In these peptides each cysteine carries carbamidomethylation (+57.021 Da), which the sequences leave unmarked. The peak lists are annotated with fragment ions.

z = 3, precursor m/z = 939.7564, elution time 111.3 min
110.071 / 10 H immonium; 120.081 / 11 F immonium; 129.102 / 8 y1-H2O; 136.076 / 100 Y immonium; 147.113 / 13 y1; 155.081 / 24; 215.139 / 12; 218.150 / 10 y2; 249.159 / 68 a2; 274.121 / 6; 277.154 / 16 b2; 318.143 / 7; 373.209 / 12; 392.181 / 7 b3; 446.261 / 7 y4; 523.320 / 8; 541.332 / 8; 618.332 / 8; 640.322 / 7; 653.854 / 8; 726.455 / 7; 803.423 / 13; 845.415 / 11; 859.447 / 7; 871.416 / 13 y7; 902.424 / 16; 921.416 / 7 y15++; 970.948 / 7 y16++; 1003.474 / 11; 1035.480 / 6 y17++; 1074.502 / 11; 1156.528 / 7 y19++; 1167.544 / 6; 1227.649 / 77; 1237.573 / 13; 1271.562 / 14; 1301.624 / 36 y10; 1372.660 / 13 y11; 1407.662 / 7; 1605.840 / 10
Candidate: YLDNNQEVTCAHAPWFFYDEVAK (prob. 0.99)
Elemental formula: C129H177N31O39S; Precursor mass error: -2.4 ppm; Share of listed intensity explained: 53%; Bonds covered: 12 of 22; Source protein: O antigen biosynthesis protein (RL0242, Q1MMS0); Protein positions: 110-132; Protein's organism: Rhizobium johnstonii; Stretches of unproven order: Y1-L2, N5-Q6, T9-H12, P14-F16, F17-D19, E20-V21

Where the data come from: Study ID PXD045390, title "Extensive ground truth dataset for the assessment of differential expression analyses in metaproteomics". The digest was prepared with trypsin. These are HCD spectra acquired on Orbitrap Exploris 480.